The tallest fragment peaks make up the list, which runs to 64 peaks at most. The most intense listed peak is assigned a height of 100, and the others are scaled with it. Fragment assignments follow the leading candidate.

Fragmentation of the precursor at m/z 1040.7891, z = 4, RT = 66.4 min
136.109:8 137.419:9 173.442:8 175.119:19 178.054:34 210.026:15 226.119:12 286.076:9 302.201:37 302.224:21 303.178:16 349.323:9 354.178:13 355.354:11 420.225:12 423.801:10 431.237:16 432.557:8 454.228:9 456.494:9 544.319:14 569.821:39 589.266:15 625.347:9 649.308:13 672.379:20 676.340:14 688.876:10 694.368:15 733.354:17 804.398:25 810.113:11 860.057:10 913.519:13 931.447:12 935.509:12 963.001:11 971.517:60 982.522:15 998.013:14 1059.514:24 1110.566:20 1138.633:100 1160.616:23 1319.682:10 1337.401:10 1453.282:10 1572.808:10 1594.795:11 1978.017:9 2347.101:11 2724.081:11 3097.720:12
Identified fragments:
m/z 175.119: y1 +R
m/z 303.178: y2 +Q
m/z 431.237: y3 +Q
m/z 544.319: y4 +L
m/z 672.379: y5 +Q
m/z 913.519: y7 +QL
m/z 1138.633: y9 +PQ
m/z 569.821: y9(2+)
m/z 971.517: y16(2+)
m/z 589.266: b5
m/z 1059.514: b9
m/z 1319.682: b23(2+)
m/z 963.001: y16-NH3(2+)
m/z 226.119: internal QP
m/z 354.178: internal QPQ
m/z 420.225: internal PQPP
m/z 676.340: internal PPPQQQ
Putative peptide: ISMQEIQTQPQQIRPSQPQPPPQQQQPQQLQLQQR
Assignment confidence: strong
Mods: none
Chemical formula: C177H291N57O57S
Monoisotopic mass: 4159.1345 Da
Error: -1.7 ppm
Explained intensity: 45%
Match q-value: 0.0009
From protein: Transcriptional-regulating factor 1 (TRERF1, Q96PN7)
Protein positions: 283-317
Organism: Homo sapiens
Residues whose order the peaks leave open: I1-E5, I6-Q9, P10-Q19, P20-Q23, P27-Q28, Q29-L30

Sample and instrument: The sample derives from Homo sapiens. The sample: strain: NB4; material: cells; extract: neutravidin pulldown of biotinylated proteins; method: BioID, label-free DDA, Q Exactive HF-X. Proteolysis was carried out with trypsin. Peptide fragmentation: HCD.